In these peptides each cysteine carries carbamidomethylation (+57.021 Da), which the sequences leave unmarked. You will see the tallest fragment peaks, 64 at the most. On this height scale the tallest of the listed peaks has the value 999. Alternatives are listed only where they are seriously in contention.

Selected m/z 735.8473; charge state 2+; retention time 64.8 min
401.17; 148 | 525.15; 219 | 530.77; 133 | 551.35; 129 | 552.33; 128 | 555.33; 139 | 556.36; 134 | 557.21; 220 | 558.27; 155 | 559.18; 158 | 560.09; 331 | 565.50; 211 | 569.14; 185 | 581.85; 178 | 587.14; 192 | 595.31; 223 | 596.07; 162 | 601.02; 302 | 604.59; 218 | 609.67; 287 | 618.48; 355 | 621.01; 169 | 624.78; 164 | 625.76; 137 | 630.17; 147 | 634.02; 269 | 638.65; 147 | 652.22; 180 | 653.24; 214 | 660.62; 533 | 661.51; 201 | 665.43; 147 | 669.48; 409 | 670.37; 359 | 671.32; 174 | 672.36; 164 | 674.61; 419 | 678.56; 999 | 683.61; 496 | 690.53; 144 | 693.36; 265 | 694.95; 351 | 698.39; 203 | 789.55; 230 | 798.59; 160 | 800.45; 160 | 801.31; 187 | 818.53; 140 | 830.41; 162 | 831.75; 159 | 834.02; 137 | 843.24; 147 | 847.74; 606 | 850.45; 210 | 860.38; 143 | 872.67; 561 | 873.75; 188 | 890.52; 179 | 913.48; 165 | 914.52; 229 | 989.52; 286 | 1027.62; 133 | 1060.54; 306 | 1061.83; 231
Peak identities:
  678.56 y12++
  660.62 b5
  683.61 b12++
  1060.54 b9
  989.52 b8
  789.55 b6
  661.51 b5 iso1
  890.52 b7
  401.17 b3
ID: DERMKETVASAFS - secure
Modifications: none
Molecular formula: C61H99N17O23S
Explained intensity: 22%
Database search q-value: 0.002
Protein match: Eukaryotic translation initiation factor 4 gamma (tif471, Q10475)
Protein positions: 851-863
Taxon: Schizosaccharomyces pombe
Precursor neutral mass: 1469.680 Da
Residues the ladder does not order: E2-R3, M4-K5, S10-F12

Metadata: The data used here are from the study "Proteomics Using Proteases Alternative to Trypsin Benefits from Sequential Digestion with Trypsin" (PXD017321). The sample analysed here came from Schizosaccharomyces pombe OY26. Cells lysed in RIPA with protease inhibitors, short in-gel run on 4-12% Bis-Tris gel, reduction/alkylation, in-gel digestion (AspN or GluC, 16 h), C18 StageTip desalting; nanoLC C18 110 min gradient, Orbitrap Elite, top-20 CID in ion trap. The proteins underwent Asp-N digestion. Fragment spectra were generated by CID and measured on LTQ Orbitrap Elite. Fragment masses are of low resolution, good to about 0.5 m/z.